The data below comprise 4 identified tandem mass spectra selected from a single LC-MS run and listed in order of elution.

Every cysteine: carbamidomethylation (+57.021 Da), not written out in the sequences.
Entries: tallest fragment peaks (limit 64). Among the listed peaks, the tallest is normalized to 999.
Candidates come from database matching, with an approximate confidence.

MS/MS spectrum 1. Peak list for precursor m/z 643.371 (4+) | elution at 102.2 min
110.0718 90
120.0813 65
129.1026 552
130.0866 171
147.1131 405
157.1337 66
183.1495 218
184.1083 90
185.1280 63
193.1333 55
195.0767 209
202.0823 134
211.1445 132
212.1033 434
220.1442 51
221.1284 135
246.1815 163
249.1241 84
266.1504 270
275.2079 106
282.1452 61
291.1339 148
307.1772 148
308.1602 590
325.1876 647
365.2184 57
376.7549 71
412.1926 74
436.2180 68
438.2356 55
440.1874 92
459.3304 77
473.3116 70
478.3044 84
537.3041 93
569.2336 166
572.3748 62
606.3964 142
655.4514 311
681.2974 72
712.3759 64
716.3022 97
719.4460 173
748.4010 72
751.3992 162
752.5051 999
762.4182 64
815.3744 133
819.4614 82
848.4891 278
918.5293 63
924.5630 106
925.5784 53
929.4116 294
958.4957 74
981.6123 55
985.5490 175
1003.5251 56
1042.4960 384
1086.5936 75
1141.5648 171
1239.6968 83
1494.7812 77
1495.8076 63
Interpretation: NPLPPSVGVVDKKEETQPPVALKK (confidence 90%)
Fragment assignments:
110.0718 90 ?
120.0813 65 ?
129.1026 552 y1-H2O
130.0866 171 y1-NH3
147.1131 405 y1
157.1337 66 int(AL-CO)
183.1495 218 int(PL-CO)
184.1083 90 a2
185.1280 63 int(AL)
193.1333 55 ?
195.0767 209 b2-NH3
202.0823 134 ?
211.1445 132 int(PL)
212.1033 434 b2
220.1442 51 ?
221.1284 135 ?
246.1815 163 ?
249.1241 84 ?
266.1504 270 ?
275.2079 106 y2
282.1452 61 int(PPS)
291.1339 148 ?
307.1772 148 b3-H2O
308.1602 590 b3-NH3
325.1876 647 b3
365.2184 57 int(PPVA)
376.7549 71 y7(2+)
412.1926 74 ?
436.2180 68 ?
438.2356 55 int(PPSVG)
440.1874 92 ?
459.3304 77 y4
473.3116 70 ?
478.3044 84 int(PPVAL)
537.3041 93 int(PPSVGV)
569.2336 166 ?
572.3748 62 ?
606.3964 142 int(PPVALK)
655.4514 311 y6
681.2974 72 ?
712.3759 64 ?
716.3022 97 ?
719.4460 173 ?
748.4010 72 ?
751.3992 162 ?
752.5051 999 y7
762.4182 64 b8
815.3744 133 ?
819.4614 82 ?
848.4891 278 ?
918.5293 63 ?
924.5630 106 ?
925.5784 53 ?
929.4116 294 ?
958.4957 74 ?
981.6123 55 y9
985.5490 175 ?
1003.5251 56 ?
1042.4960 384 ?
1086.5936 75 ?
1141.5648 171 ?
1239.6968 83 y11
1494.7812 77 ?
1495.8076 63 ?

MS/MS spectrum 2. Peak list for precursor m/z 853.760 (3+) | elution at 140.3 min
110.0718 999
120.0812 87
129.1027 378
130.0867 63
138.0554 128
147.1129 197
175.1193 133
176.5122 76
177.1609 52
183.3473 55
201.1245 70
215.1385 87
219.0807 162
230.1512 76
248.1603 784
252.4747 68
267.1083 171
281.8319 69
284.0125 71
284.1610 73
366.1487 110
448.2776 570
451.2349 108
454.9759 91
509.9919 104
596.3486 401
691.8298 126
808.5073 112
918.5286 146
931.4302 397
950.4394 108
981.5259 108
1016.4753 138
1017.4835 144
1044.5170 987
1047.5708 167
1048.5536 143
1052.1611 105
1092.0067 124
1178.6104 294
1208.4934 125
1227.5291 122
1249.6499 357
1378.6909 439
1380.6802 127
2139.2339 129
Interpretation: M[+15.9949]DVRDQVAIHEAMEQQTISITK (confidence 90%)
Fragment assignments:
110.0718 999 imm. H
120.0812 87 ?
129.1027 378 y1-H2O
130.0867 63 y1-NH3
138.0554 128 ?
147.1129 197 y1
175.1193 133 ?
176.5122 76 ?
177.1609 52 ?
183.3473 55 ?
201.1245 70 int(IS)
215.1385 87 int(TI)
219.0807 162 ?
230.1512 76 y2-H2O
248.1603 784 y2
252.4747 68 ?
267.1083 171 int(HE)
281.8319 69 ?
284.0125 71 ?
284.1610 73 ?
366.1487 110 ?
448.2776 570 y4
451.2349 108 ?
454.9759 91 ?
509.9919 104 ?
596.3486 401 ?
691.8298 126 ?
808.5073 112 ?
918.5286 146 y8
931.4302 397 b8
950.4394 108 ?
981.5259 108 ?
1016.4753 138 ?
1017.4835 144 ?
1044.5170 987 b9
1047.5708 167 y9
1048.5536 143 ?
1052.1611 105 ?
1092.0067 124 ?
1178.6104 294 y10
1208.4934 125 ?
1227.5291 122 ?
1249.6499 357 y11
1378.6909 439 y12
1380.6802 127 ?
2139.2339 129 ?

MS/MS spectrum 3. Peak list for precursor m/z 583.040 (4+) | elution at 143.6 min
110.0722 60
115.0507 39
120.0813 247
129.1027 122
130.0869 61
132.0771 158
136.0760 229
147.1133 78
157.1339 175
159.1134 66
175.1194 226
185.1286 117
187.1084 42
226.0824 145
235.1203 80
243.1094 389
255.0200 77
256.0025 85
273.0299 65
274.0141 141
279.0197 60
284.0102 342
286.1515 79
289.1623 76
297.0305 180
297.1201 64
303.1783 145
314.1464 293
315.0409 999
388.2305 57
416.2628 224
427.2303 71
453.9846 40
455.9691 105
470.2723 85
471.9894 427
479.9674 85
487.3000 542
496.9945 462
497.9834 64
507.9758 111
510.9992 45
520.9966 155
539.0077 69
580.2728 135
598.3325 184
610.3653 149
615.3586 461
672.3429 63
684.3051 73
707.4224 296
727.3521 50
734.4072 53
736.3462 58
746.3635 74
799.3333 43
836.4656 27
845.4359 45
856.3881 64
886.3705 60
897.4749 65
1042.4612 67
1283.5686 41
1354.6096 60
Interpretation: NQALNTDNYGHDLASVQALQR picked at isotope +1 (confidence 90%)
Fragment assignments:
110.0722 60 imm. H
115.0507 39 ?
120.0813 247 ?
129.1027 122 ?
130.0869 61 ?
132.0771 158 ?
136.0760 229 imm. Y
147.1133 78 ?
157.1339 175 ?
159.1134 66 ?
175.1194 226 y1
185.1286 117 ?
187.1084 42 ?
226.0824 145 b2-NH3
235.1203 80 ?
243.1094 389 b2
255.0200 77 ?
256.0025 85 ?
273.0299 65 ?
274.0141 141 ?
279.0197 60 ?
284.0102 342 ?
286.1515 79 a3
289.1623 76 ?
297.0305 180 ?
297.1201 64 b3-NH3
303.1783 145 y2
314.1464 293 b3
315.0409 999 ?
388.2305 57 ?
416.2628 224 y3
427.2303 71 b4
453.9846 40 ?
455.9691 105 ?
470.2723 85 y4-NH3
471.9894 427 ?
479.9674 85 ?
487.3000 542 y4
496.9945 462 ?
497.9834 64 ?
507.9758 111 ?
510.9992 45 ?
520.9966 155 ?
539.0077 69 ?
580.2728 135 ?
598.3325 184 y5-NH3
610.3653 149 ?
615.3586 461 y5
672.3429 63 y18(3+)
684.3051 73 ?
707.4224 296 ?
727.3521 50 ?
734.4072 53 ?
736.3462 58 ?
746.3635 74 ?
799.3333 43 ?
836.4656 27 ?
845.4359 45 ?
856.3881 64 ?
886.3705 60 ?
897.4749 65 ?
1042.4612 67 ?
1283.5686 41 ?
1354.6096 60 ?

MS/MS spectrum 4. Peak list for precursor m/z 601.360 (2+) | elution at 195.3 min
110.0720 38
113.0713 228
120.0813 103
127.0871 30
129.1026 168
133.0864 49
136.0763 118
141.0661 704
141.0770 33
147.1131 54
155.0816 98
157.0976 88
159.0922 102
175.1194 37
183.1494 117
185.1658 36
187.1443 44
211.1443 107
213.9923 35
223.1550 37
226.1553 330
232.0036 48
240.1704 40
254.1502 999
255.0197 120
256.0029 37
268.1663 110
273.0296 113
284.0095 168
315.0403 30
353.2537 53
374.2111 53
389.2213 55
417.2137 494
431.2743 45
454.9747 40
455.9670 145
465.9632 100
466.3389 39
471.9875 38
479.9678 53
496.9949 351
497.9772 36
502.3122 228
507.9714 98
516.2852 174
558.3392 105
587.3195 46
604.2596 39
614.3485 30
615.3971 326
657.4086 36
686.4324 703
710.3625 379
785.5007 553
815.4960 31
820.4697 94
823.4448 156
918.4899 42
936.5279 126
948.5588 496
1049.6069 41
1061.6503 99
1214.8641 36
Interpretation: [+43.0058]-PLYVALAQRK (confidence 99%)
Fragment assignments:
110.0720 38 ?
113.0713 228 a1
120.0813 103 ?
127.0871 30 ?
129.1026 168 y1-H2O
133.0864 49 ?
136.0763 118 imm. Y
141.0661 704 b1
141.0770 33 ?
147.1131 54 y1
155.0816 98 ?
157.0976 88 ?
159.0922 102 ?
175.1194 37 ?
183.1494 117 ?
185.1658 36 ?
187.1443 44 ?
211.1443 107 ?
213.9923 35 ?
223.1550 37 ?
226.1553 330 a2
232.0036 48 ?
240.1704 40 ?
254.1502 999 b2
255.0197 120 ?
256.0029 37 ?
268.1663 110 ?
273.0296 113 ?
284.0095 168 ?
315.0403 30 ?
353.2537 53 ?
374.2111 53 ?
389.2213 55 a3
417.2137 494 b3
431.2743 45 y3
454.9747 40 ?
455.9670 145 ?
465.9632 100 ?
466.3389 39 ?
471.9875 38 ?
479.9678 53 ?
496.9949 351 ?
497.9772 36 ?
502.3122 228 y4
507.9714 98 ?
516.2852 174 b4
558.3392 105 ?
587.3195 46 b5
604.2596 39 ?
614.3485 30 ?
615.3971 326 y5
657.4086 36 ?
686.4324 703 y6
710.3625 379 ?
785.5007 553 y7
815.4960 31 ?
820.4697 94 ?
823.4448 156 ?
918.4899 42 ?
936.5279 126 ?
948.5588 496 y8
1049.6069 41 ?
1061.6503 99 y9
1214.8641 36 ?

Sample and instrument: Sampled organism(s): Homo sapiens. The sample: strain: HEK293T; material: cells; method: Q Exactive, data-dependent MS/MS. Protein cleavage by trypsin. Fragmentation technique: HCD.